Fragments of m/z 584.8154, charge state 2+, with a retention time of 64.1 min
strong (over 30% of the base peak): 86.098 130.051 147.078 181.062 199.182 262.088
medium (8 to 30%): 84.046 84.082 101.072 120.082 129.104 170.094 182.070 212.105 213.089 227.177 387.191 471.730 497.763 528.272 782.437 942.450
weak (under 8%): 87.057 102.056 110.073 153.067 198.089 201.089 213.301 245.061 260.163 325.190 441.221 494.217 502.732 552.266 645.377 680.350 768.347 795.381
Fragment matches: imm. L/I at 86.10 | a2+ at 199.18 | imm. F at 120.08 | y8+ at 942.45 | y4+ at 387.19 | b2+ at 227.18 | b8++ at 497.76 | b6+ at 782.44 | y9++ at 528.27 | y8++ at 471.73 | b5+ at 645.38 | imm. H at 110.07 | y7+ at 795.38 | y6+ at 680.35
Proposed peptide: LLFDRHPDGV 0.99
PTMs: none
Chemical formula: C53H81N15O15
Calculated monoisotopic mass: 1167.6037 Da
Mass error: +10.8 ppm
Cleavages seen: 7 of 9
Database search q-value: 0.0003
Protein's organism: Homo sapiens

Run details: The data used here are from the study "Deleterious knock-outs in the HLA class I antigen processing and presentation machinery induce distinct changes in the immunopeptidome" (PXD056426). Source organism: Homo sapiens. No protease step here; the peptides were measured undigested. Acquisition: HCD on Q Exactive HF.